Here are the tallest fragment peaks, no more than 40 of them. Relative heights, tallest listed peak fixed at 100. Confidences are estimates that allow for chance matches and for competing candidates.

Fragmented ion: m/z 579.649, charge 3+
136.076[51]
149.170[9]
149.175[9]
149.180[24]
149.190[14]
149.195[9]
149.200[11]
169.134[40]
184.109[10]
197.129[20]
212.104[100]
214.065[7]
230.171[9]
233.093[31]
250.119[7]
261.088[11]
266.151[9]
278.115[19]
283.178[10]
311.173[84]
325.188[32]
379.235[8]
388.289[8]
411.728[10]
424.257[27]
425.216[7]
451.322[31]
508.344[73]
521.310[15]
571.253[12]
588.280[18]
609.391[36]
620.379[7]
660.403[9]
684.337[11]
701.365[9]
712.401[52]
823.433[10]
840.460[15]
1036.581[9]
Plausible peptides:
  YNPNVLPVQCTGK(tmtpro) [firm, 99%]
Chemical formula: C71[13C]7H126N18[15N]2O22S; Monoisotopic mass: 1735.9252 Da; Bonds covered: 8 of 12; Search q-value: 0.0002; Organism: Mus musculus; Neutral mass: 1735.925 Da; Stretches of unproven order: Y1-N2, P3-V5, P7-V8
Fragment ions:
136.076 immonium Y
169.134 int(PV-CO)
184.109 int(NP-CO)
197.129 int(PV)
212.104 int(NP)
250.119 a2
261.088 b2-NH3
278.115 b2
311.173 int(PNV)
325.188 int(PVQ)
411.728 y5-H2O^2
424.257 int(PNVL)
425.216 int(NPNV)
451.322 y1
508.344 y2
521.310 int(PNVLP)
571.253 b5-NH3
588.280 b5
609.391 y3
620.379 int(PNVLPV)
684.337 b6-NH3
701.365 b6
712.401 y4
823.433 y5-NH3
840.460 y5
1036.581 y7

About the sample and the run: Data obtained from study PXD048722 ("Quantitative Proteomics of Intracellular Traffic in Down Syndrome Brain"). Taxon: Mus musculus. The sample: strain: Ts65Dn x B6C3F1 offspring; material: cerebral cortex synaptic fraction; extract: Triton-insoluble synaptic fraction. The peptides result from digestion with trypsin. Mass spectrometer: Orbitrap Fusion.